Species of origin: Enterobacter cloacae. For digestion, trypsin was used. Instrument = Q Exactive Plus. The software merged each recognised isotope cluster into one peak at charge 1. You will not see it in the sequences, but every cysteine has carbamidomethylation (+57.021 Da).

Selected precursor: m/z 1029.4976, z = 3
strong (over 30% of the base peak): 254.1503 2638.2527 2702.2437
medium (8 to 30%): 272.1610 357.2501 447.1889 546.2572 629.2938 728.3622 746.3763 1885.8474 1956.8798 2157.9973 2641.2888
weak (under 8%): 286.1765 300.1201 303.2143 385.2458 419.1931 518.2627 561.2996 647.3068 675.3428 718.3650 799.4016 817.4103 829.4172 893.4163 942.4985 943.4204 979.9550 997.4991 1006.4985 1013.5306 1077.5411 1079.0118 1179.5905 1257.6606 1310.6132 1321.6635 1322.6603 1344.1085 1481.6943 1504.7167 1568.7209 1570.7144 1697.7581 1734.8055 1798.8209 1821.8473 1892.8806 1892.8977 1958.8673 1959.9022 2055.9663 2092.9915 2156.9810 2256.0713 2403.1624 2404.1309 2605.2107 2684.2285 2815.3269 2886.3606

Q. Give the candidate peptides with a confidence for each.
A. VTAIPSDFVTVASTESCPFAIM[+15.9949]ANEEKR - 0.99

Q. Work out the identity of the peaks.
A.
  303.2143 y2
  561.2996 y4
  675.3428 y5
  746.3763 y6
  893.4163 y7
  1006.4985 y8
  1077.5411 y9
  1321.6635 y11
  1481.6943 y12
  1568.7209 y13
  1697.7581 y14
  1798.8209 y15
  1885.8474 y16
  943.4204 y16^2
  1956.8798 y17
  2055.9663 y18
  2156.9810 y19
  1079.0118 y19^2
  2256.0713 y20
  2403.1624 y21
  2605.2107 y23
  2702.2437 y24
  2815.3269 y25
  2886.3606 y26
  272.1610 b3
  385.2458 b4
  728.3622 y6-H2O
  829.4172 y7-CH4SO
  942.4985 y8-CH4SO
  1257.6606 y11-CH4SO
  1504.7167 y13-CH4SO
  1734.8055 y15-CH4SO
  1821.8473 y16-CH4SO
  1892.8806 y17-CH4SO
  2092.9915 y19-CH4SO
  2638.2527 y24-CH4SO
  2684.2285 y24-H2O
  254.1503 b3-H2O
  1013.5306 b10-H2O
  357.2501 a4
  286.1765 int. TAI
  300.1201 int. PSD
  447.1889 int. PSDF
  546.2572 int. PSDFV
  647.3068 int. PSDFVT
  2157.9973 y19 isotope

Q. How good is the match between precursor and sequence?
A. The m/z calculates to 1029.4985, so the error is -0.9 ppm.

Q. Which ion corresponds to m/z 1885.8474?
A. m/z 1885.8474: y16, the last 16 residues (STESCPFAIMANEEKR), charge 1+.

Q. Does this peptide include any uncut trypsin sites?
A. Count: 1. Location: after K27.